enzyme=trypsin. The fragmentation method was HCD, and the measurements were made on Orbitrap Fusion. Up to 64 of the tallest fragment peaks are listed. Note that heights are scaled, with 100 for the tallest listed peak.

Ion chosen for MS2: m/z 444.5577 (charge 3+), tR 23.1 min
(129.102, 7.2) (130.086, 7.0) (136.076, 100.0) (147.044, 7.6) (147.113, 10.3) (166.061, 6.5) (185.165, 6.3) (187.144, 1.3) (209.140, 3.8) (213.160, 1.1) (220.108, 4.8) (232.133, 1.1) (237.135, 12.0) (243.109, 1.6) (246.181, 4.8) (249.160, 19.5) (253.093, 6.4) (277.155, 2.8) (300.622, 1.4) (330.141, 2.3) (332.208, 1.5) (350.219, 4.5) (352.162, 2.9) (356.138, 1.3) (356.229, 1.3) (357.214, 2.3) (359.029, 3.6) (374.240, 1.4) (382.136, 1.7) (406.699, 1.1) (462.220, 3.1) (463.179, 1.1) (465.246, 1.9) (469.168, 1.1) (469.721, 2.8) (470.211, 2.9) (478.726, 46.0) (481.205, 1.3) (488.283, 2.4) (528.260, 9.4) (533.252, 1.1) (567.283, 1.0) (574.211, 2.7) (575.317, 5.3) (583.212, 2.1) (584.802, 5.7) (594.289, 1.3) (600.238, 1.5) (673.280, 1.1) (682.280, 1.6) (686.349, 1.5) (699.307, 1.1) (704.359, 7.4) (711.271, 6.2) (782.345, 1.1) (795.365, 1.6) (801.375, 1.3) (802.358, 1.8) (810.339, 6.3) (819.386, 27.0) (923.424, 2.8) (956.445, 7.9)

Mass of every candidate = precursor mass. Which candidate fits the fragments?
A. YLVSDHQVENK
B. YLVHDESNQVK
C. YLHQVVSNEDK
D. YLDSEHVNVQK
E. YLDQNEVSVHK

Candidate B, YLVHDESNQVK.

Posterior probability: 99%
Fragment ions: y1-H2O at 129.10, y1-NH3 at 130.09, Y immonium at 136.08, y1 at 147.11, int LV-CO at 185.17, int VH-CO at 209.14, int LV at 213.16, int VH at 237.14, int NQ at 243.11, y2 at 246.18, a2 at 249.16, int HD at 253.09, b2 at 277.16, int SNQ at 330.14, int LVH at 350.22, int VHD at 352.16, y3-H2O at 356.23, y3-NH3 at 357.21, y3 at 374.24, int HDE at 382.14, int LVHD at 465.25, int HDES at 469.17, y8-H2O++ at 469.72, y8-NH3++ at 470.21, y8++ at 478.73, int VHDE at 481.21, y4 at 488.28, y9++ at 528.26, y5 at 575.32, y10++ at 584.80, y6-H2O at 686.35, y6 at 704.36, y7-H2O at 801.38, y7-NH3 at 802.36, y7 at 819.39, y8 at 956.45